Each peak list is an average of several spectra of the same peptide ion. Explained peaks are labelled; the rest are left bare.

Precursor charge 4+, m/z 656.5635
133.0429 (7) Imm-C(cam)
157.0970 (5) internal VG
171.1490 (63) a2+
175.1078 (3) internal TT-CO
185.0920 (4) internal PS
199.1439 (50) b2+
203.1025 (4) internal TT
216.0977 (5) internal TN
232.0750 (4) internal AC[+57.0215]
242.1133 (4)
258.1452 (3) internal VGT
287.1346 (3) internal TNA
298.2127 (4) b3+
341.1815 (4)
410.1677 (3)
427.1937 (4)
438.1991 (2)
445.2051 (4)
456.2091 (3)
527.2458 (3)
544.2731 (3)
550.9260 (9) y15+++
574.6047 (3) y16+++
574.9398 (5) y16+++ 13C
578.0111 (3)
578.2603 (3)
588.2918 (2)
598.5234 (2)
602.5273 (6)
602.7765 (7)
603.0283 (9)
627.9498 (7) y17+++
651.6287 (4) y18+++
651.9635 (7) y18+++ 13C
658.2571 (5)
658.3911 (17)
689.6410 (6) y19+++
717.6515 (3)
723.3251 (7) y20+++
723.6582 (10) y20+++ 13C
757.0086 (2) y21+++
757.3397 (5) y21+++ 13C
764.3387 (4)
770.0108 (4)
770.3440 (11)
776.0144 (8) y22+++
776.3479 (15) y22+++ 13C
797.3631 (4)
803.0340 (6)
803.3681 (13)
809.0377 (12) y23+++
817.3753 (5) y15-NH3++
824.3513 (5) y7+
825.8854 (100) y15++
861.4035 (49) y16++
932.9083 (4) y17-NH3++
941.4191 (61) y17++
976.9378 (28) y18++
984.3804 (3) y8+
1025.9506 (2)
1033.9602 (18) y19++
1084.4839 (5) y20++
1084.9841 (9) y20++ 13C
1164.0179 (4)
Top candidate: VVVGTTNAC[+57.0215]APSARVGVC[+57.0215]GGSC[+57.0215]KRC[+57.0215]
Estimated probability: 90%
Molecular formula: C103H179N37O35S4
Calculated mass: 2622.2247 Da
Matched intensity: 80%
Source protein: Keratin, type II cuticular Hb6 (KRT86, O43790)

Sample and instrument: organism=Homo sapiens. Fragmentation was done with HCD.